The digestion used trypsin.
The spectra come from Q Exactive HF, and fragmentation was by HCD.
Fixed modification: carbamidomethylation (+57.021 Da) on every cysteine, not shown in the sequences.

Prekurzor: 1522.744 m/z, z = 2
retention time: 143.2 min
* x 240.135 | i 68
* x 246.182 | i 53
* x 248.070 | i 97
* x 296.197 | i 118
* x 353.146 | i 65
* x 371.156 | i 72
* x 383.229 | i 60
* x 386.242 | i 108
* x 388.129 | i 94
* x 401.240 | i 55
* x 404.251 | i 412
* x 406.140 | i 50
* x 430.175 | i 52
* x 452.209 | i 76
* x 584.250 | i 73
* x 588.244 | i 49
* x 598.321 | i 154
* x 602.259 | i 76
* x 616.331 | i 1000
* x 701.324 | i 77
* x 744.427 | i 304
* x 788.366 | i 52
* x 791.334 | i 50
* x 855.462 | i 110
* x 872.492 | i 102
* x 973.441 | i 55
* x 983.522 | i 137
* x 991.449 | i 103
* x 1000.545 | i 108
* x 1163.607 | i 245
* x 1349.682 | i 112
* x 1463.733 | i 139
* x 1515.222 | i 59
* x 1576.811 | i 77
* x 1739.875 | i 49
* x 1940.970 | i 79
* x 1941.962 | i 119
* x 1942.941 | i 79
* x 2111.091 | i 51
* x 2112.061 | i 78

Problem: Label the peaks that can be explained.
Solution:
mz,ion
246.182,y2
404.251,y4
616.331,y6
744.427,y7
872.492,y8
1000.545,y9
1163.607,y10
1349.682,y11
1463.733,y12
1576.811,y13
1739.875,y14
1940.970,y16
401.240,b4
991.449,b10
386.242,y4-H2O
598.321,y6-H2O
855.462,y8-NH3
983.522,y9-NH3
296.197,b3-H2O
383.229,b4-H2O
701.324,b7-H2O
788.366,b8-H2O
973.441,b10-H2O
248.070,internal-SC
371.156,internal-PDGT
406.140,internal-SCSA
1941.962,y16+i

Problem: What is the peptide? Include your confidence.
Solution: VTISCSASQGISNYLNWYQQKPDGTVK
Confidence in the match: 99%
Also possible: none

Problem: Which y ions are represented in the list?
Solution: y2, y4, y6, y7, y8, y9, y10, y11, y12, y13, y14 and y16.

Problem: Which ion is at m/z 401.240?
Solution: At m/z 401.240 the ion is b4, which denotes the first 4 residues (VTIS), charge 1+.

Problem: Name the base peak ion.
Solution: The ion observed at m/z 616.331 is y6. It represents the last 6 residues (PDGTVK), charge 1+.